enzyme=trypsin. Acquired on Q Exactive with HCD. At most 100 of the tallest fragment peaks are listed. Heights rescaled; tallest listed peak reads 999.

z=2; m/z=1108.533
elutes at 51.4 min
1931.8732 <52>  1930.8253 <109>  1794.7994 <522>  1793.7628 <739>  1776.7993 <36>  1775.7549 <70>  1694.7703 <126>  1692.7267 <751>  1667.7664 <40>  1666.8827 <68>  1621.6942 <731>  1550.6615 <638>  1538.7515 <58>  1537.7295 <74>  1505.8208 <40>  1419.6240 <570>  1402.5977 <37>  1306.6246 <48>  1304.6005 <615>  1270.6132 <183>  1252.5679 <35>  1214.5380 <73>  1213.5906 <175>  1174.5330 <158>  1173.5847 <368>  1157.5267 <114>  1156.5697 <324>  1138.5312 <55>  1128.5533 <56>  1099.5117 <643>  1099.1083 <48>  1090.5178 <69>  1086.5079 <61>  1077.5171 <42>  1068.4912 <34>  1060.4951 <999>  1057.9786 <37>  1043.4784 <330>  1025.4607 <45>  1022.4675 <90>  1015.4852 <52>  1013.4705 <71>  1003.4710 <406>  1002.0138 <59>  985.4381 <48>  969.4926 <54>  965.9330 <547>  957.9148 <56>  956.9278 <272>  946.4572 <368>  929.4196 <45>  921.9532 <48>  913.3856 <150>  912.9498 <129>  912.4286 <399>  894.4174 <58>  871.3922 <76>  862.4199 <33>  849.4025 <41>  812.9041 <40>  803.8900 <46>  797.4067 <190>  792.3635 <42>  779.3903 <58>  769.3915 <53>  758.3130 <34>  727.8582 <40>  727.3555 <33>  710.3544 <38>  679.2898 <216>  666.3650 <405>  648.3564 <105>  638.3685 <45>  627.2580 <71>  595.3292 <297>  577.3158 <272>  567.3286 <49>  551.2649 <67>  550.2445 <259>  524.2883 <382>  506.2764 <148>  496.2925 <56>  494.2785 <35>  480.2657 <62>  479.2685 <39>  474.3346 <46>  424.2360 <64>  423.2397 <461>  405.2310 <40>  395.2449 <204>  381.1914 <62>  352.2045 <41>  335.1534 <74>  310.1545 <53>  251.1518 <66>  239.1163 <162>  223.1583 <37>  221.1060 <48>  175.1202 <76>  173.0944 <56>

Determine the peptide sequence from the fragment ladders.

The precursor at m/z 1108.533 with charge 2+ has a neutral mass of 2215.051 Da.

Stepping through the y ions from the C-terminus, beginning from water plus a proton (19.018):
y1 175.1202: +156.1024 = R
y2 335.1534: +160.0332 = C(+57.02)
y4 550.2445: +215.0911 = maybe N + T, or Q + S; order not shown
y5 679.2898: +129.0453 = E
y6 792.3635: +113.0737 = L/I
y7 849.4025: +57.0390 = G
y8 946.4572: +97.0547 = P
y9 1003.4710: +57.0138 = G
y10 1060.4951: +57.0241 = G
y11 1173.5847: +113.0896 = L/I
Intact peptide (MH+) less the final y ion: 1042.47 = a stretch of undetermined residues

b series, reading in from the N-terminus, initial value a proton (1.007):
b2 173.0944: +172.0871 = maybe A + T; order not shown
b4 423.2397: +250.1453 = maybe H + L/I; order not shown
b5 524.2883: +101.0486 = T
b6 595.3292: +71.0409 = A
b7 666.3650: +71.0358 = A
b8 797.4067: +131.0417 = M
b9 912.4286: +115.0219 = D
b10 1043.4784: +131.0498 = M
b11 1156.5697: +113.0913 = L/I
b12 1213.5906: +57.0209 = G
b13 1270.6132: +57.0226 = G

Putting the steps together: [172.0871][250.1453]TAAMDMLGGPGLE[215.0911]C(cam)R. This is not a full sequence. Each L may be isoleucine.

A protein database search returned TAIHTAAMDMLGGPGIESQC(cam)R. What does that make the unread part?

Gap 172.0871 -> TA (172.085)
Gap 250.1453 -> IH (250.143)
Gap 215.0911 -> SQ (215.091)
Total: 2215.018 Da calculated, 2215.051 Da from the precursor.

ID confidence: secure
Fragment matches: 173.09 = b2+, 175.12 = y1+, 221.11 = HT-H2O internal, 223.16 = IH-CO internal, 239.12 = HT internal, 251.15 = IH internal, 310.15 = HTA internal, 335.15 = y2+, 352.20 = IHT internal, 381.19 = HTAA internal, 395.24 = a4+, 405.23 = b4-H2O+, 423.24 = b4+, 496.29 = a5+, 506.28 = b5-H2O+, 524.29 = b5+, 550.24 = y4+, 567.33 = a6+, 577.32 = b6-H2O+, 595.33 = b6+, 638.37 = a7+, 648.36 = b7-H2O+, 666.37 = b7+, 679.29 = y5+, 769.39 = b16++, 779.39 = b8-H2O+, 792.36 = y6+, 797.41 = b8+, 849.40 = y7+, 894.42 = b9-H2O+, 912.43 = b9+, 929.42 = y8-NH3+, 946.46 = y8+, 956.93 = y18-H2O++, 965.93 = y18++, 985.44 = y9-H2O+, 1003.47 = y9+, 1013.47 = y19-H2O++, 1015.49 = a10+, 1022.47 = y19++, 1025.46 = b10-H2O+, 1043.48 = b10+, 1057.98 = y20++, 1060.50 = y10+, 1099.51 = precursor-H2O++, 1138.53 = b11-H2O+, 1156.57 = b11+, 1173.58 = y11+, 1213.59 = b12+, 1252.57 = b13-H2O+, 1270.61 = b13+, 1304.60 = y12+, 1402.60 = y13-NH3+, 1419.62 = y13+, 1537.73 = b16+, 1550.66 = y14+, 1621.69 = y15+, 1692.73 = y16+, 1775.75 = y17-H2O+, 1776.80 = y17-NH3+, 1793.76 = y17+, 1930.83 = y18+